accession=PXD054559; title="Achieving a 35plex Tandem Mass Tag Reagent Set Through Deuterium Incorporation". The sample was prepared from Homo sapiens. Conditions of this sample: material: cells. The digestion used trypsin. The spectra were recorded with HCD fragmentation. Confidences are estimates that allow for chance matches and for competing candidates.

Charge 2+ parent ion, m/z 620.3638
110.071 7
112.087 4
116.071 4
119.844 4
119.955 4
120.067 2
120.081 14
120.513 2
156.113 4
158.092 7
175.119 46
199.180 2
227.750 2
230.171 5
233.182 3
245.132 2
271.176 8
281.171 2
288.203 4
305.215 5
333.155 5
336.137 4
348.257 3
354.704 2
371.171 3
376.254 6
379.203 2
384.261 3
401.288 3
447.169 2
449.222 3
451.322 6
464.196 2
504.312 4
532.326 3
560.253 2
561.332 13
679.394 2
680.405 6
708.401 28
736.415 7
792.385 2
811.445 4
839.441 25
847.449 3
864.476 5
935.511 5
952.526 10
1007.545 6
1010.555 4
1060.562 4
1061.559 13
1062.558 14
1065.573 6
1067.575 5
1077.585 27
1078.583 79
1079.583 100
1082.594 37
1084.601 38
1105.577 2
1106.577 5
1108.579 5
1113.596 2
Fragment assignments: y1 +R = 175.12; y2 +L = 288.20; y3 +L = 401.29; y4 +M = 532.33; y5 +F = 679.39; y6 +G = 736.42; y7 +Q = 864.48; b1 +(tmtpro)-A = 376.25; b2 +Q = 504.31; b3 +G = 561.33; b4 +F = 708.40; b5 +M = 839.44; b6 +L = 952.53; y1-NH3 = 158.09; y2-NH3 = 271.18; y3-NH3 = 384.26; y7-NH3 = 847.45; a1 = 348.26; a4 = 680.41; a5 = 811.45; internal QGF = 333.16; internal GFM = 336.14; internal GFML = 449.22; internal QGFM = 464.20; Imm-R-NH3 = 112.09; Imm-F = 120.08; whole tag = 305.22
Interpretation: (tmtpro)-AQGFMLLR
Estimated probability: 99%
Formula: C50[13C]7H95N13[15N]2O13S | Precursor mass error: +0.0 ppm | Explained intensity: 36% | Bond coverage: 7 of 7 | Specificity: one end was not made by the enzyme